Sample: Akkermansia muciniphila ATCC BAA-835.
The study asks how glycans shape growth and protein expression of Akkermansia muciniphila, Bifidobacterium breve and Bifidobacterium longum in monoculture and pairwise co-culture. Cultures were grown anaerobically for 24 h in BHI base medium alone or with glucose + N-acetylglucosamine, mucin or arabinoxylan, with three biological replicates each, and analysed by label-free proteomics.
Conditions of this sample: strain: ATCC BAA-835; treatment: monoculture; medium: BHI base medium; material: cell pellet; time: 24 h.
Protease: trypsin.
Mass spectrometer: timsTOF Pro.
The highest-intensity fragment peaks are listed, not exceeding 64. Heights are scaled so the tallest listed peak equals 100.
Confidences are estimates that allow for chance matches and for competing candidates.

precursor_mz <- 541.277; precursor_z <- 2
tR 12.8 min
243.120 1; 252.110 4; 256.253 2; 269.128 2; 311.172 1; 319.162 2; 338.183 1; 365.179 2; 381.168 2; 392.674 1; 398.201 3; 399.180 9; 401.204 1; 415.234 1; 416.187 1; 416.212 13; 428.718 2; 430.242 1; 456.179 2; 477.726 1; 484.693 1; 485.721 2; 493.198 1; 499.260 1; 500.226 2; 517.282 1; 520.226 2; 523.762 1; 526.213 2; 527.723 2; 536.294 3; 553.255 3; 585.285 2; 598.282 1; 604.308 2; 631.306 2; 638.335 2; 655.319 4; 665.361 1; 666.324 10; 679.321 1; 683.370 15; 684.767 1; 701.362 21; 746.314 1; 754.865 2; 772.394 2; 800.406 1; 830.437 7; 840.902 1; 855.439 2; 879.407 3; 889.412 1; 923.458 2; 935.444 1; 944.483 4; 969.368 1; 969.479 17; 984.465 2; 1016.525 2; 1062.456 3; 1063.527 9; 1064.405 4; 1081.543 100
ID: HNFPGLPN(+0.98)GK
Match probability: 80%
Alternatives: something unlisted [20%]
Peak annotations: 1081.543 -> precursor | 683.370 -> y7 | 416.212 -> y4 | 666.324 -> b6 | 399.180 -> b3 | 830.437 -> y8 | 944.483 -> y9 | 252.110 -> b2 | 398.201 -> y4-H2O | 553.255 -> b5 | 381.168 -> b3-H2O | 319.162 -> y3 | 415.234 -> int. FPGL | 935.444 -> b9